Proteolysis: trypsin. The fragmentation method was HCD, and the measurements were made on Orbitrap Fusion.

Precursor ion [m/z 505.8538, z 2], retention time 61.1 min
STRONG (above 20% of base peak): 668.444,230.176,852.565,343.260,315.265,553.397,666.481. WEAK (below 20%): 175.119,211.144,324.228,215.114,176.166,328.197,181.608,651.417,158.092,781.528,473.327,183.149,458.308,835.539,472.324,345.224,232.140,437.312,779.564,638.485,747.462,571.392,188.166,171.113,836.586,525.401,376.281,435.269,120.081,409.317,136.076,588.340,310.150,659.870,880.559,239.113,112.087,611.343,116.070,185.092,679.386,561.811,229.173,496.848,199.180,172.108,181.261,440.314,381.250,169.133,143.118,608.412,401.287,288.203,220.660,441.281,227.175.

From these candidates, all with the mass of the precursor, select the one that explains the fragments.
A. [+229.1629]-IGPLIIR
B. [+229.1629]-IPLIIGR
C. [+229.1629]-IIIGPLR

[+229.1629]-IPLIIGR, candidate B. Matched b and y fragment ions: 6 for A, 12 for B and 5 for C.

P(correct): 95%
Assigned peaks: {"y1 +R": 175.119, "y2 +G": 232.140, "y3 +I": 345.224, "y4 +I": 458.308, "y5 +L": 571.392, "y6 +P": 668.444, "b1 +[+229.1629]-I": 343.260, "b2 +P": 440.314, "b3 +L": 553.397, "b4 +I": 666.481, "b5 +I": 779.564, "b6 +G": 836.586, "y1-NH3": 158.092, "y2-NH3": 215.114, "y3-NH3": 328.197, "y4-NH3": 441.281, "y6-NH3": 651.417, "a1": 315.265, "a3": 525.401, "a4": 638.485, "p-H2O 2+": 496.848, "internal IG-CO": 143.118, "internal IG": 171.113, "internal PL-CO": 183.149, "internal LI-CO": 199.180, "internal PL": 211.144, "internal LI": 227.175, "internal PLI": 324.228, "internal PLII": 437.312, "immonium R-NH3": 112.087}